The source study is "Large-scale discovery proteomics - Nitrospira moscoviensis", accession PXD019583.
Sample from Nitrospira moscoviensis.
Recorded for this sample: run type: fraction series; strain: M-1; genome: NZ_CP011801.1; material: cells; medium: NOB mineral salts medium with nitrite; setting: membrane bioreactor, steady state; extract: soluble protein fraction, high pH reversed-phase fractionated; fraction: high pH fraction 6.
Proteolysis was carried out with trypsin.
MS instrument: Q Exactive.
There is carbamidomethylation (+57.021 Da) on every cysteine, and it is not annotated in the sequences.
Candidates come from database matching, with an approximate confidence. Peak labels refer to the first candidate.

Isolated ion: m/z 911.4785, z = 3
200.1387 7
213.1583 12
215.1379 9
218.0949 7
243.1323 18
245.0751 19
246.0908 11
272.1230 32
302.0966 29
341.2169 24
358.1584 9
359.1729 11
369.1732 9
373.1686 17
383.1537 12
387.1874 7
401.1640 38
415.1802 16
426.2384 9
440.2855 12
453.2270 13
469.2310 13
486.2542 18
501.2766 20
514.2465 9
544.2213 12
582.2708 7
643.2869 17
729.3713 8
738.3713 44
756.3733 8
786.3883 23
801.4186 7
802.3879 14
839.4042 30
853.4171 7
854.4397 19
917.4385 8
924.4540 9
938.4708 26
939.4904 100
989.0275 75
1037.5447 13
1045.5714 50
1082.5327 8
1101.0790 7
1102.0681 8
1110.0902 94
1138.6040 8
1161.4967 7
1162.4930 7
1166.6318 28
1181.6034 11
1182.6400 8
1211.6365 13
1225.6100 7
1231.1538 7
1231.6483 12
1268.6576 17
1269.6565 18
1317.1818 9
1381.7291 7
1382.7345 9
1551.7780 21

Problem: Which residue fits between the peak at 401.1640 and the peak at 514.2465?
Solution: For a gap of 113.0825, the match is leucine or isoleucine (L/I), with residue mass 113.0841.

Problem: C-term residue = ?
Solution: That is arginine (R).

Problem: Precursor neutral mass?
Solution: The value is 2731.414 Da, the product of (m/z − 1.00728) and 3.

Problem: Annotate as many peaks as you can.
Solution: internal IV 213.1583, internal EI-CO 215.1379, internal EI 243.1323, internal DE 245.0751, b3 272.1230, internal GDE 302.0966, internal DEI 358.1584, a4 373.1686, b4-H2O 383.1537, internal TGVE 387.1874, b4 401.1640, internal GDEI 415.1802, y3 453.2270, a5 486.2542, b5 514.2465, y4 582.2708, b6 643.2869, b7 756.3733, y7 839.4042, y15²⁺ 854.4397, y8 938.4708, y17²⁺ 939.4904, y18²⁺ 989.0275, y9 1037.5447, y19²⁺ 1045.5714, y20-H2O²⁺ 1101.0790, y20²⁺ 1110.0902, y21²⁺ 1166.6318, y11 1225.6100, y22²⁺ 1231.1538, y22²⁺+i 1231.6483, y24²⁺ 1317.1818, y14 1551.7780

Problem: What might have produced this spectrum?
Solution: VGDEIEIVGLRPTQSTVVTGVEMFR
Match probability: 99%
Competing matches: none